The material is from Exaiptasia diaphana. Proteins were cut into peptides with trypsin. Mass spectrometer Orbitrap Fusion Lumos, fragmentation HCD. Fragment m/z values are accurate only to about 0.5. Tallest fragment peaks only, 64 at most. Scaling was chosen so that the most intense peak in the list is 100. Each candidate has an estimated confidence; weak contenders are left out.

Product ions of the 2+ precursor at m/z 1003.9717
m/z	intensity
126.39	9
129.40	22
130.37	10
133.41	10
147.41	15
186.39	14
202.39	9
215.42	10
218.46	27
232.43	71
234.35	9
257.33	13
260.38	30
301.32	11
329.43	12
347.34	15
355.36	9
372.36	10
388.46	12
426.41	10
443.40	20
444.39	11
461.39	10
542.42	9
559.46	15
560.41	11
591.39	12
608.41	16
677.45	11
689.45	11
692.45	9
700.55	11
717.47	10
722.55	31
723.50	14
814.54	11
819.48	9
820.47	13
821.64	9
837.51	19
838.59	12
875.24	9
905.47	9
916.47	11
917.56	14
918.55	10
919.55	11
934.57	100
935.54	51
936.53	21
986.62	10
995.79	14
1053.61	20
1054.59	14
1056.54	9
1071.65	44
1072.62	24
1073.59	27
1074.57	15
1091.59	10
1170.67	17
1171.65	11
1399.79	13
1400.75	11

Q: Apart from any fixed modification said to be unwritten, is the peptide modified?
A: Yes; carbamidomethylation on C1.

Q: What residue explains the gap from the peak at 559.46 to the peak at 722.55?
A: Observed 163.09, residue mass 163.06, matched to tyrosine (Y).

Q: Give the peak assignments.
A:
  232.43 a2
  260.38 b2
  347.34 b3
  388.46 y4
  443.40 b4-H2O
  461.39 b4
  542.42 y6-NH3
  559.46 y6
  591.39 b5-NH3
  608.41 b5
  692.45 b6-NH3
  700.55 y13^2+
  722.55 y7
  723.50 y7 isotope
  819.48 b7-H2O
  820.47 b7-NH3 or y8-NH3
  837.51 b7 or y8
  917.56 y9-NH3
  919.55 b8-NH3
  934.57 y9
  935.54 y9 isotope
  936.53 b8
  1053.61 y10-H2O
  1056.54 b9-NH3
  1071.65 y10
  1072.62 y10 isotope
  1073.59 b9
  1074.57 b9 isotope
  1170.67 b10 or y11
  1399.79 y13
  1400.75 y13 isotope

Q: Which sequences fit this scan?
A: {"C(+57.02)VSNFTQVHPDYGNGIAK": "99%"}

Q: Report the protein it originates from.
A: Catalase (A0A913WTG8), residues 475 to 492.

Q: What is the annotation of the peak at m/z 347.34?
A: m/z: 347.34 | Ion: b3 | Description: the first 3 residues (CVS), charge 1+

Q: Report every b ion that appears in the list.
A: b2, b3, b4, b5, b8 and b9.

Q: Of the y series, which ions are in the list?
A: y4, y6, y7, y9, y10 and y13.